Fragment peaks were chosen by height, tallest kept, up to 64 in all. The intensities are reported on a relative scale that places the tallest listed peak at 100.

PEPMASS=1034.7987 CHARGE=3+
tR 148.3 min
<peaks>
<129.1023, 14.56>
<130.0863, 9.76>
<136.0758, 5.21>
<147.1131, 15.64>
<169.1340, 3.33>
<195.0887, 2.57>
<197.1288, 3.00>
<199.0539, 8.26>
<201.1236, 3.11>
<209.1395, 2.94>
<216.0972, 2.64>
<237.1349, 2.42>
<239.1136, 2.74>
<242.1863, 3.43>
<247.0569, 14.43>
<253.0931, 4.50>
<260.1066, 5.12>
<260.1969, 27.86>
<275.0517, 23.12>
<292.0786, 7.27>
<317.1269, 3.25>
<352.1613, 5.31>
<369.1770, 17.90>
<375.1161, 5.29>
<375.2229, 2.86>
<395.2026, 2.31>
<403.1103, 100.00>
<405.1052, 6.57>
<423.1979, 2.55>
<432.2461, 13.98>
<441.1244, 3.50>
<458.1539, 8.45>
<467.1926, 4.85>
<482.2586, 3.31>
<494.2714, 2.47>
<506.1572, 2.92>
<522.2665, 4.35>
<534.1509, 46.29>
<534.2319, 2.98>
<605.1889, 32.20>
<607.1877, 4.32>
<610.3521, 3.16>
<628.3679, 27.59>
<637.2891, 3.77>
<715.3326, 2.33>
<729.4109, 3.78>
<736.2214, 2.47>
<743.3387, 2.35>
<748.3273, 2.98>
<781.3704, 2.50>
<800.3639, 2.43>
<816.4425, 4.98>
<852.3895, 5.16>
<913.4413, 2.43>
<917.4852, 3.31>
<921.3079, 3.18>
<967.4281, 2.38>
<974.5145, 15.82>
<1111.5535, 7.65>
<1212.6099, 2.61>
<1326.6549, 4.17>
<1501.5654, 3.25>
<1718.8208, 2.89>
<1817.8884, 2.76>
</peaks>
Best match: C[Pyro-carbamidomethyl]MQMAMQGIDHVDYINTHGTSTPVGDLK, likely
Observed mass: 3101.374 Da
Peak labels: y1 147.1131 | y2 260.1969 | y3 375.2229 | y4 432.2461 | y6 628.3679 | y7 729.4109 | y8 816.4425 | y9 917.4852 | y10 974.5145 | y12 1212.6099 | y13 1326.6549 | b2 275.0517 | b3 403.1103 | b4 534.1509 | b5 605.1889 | b6 736.2214 | b8 921.3079 | y1-H2O 129.1023 | y1-NH3 130.0863 | y2-H2O 242.1863 | y6-H2O 610.3521 | a2 247.0569 | a3 375.1161 | a4 506.1572 | internal-PV-CO 169.1340 | internal-HG 195.0887 | internal-PV 197.1288 | internal-HV-CO 209.1395 | internal-NT 216.0972 | internal-HV 237.1349 | internal-TH 239.1136 | internal-DH 253.0931 | internal-MQ 260.1066 | internal-MQG 317.1269 | internal-DHV 352.1613 | internal-PVGD 369.1770 | internal-GIDH 423.1979 | internal-PVGDL 482.2586 | immonium Y 136.0758

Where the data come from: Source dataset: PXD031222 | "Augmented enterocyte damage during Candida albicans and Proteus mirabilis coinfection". Species listed for the study: Candida albicans and Proteus mirabilis HI4320. Recorded for this sample: strain: HI4320; medium: KBM cell culture medium; treatment: none (unconditioned medium); time: 5 h. The digest was prepared with trypsin. Data were collected on Q Exactive HF.